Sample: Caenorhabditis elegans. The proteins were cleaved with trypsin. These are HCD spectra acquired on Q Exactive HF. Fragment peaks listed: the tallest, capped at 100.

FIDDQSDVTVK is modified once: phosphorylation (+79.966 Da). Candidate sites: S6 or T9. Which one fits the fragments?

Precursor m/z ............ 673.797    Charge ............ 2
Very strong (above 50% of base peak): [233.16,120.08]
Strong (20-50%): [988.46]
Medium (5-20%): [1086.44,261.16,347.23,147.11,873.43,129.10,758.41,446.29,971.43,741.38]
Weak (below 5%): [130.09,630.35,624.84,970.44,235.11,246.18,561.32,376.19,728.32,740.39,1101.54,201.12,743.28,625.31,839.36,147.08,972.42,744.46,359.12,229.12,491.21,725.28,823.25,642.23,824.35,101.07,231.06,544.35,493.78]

Ion(s) y_3 at 347.23, y_4 at 446.29 and y_5 at 561.32: match for S6, no match for T9. The modification is on S6: FIDDQS(ph)DVTVK.

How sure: 99%
Identified fragments:
| m/z | ion |
|---|---|
| 147.11 | y_1 |
| 246.18 | y_2 |
| 347.23 | y_3 |
| 446.29 | y_4 |
| 561.32 | y_5 |
| 728.32 | y_6 |
| 1086.44 | y_9 |
| 261.16 | b_2 |
| 376.19 | b_3 |
| 491.21 | b_4 |
| 129.10 | y_1-18 |
| 130.09 | y_1-17 |
| 630.35 | y_6-98 |
| 758.41 | y_7-98 |
| 839.36 | y_7-17 |
| 873.43 | y_8-98 |
| 988.46 | y_9-98 |
| 1101.54 | y_10-98 |
| 233.16 | a_2 |
| 201.12 | internal VT |
| 229.12 | internal ID |
| 231.06 | internal DD |
| 359.12 | internal DDQ |
| 101.07 | Imm-Q |
| 120.08 | Imm-F |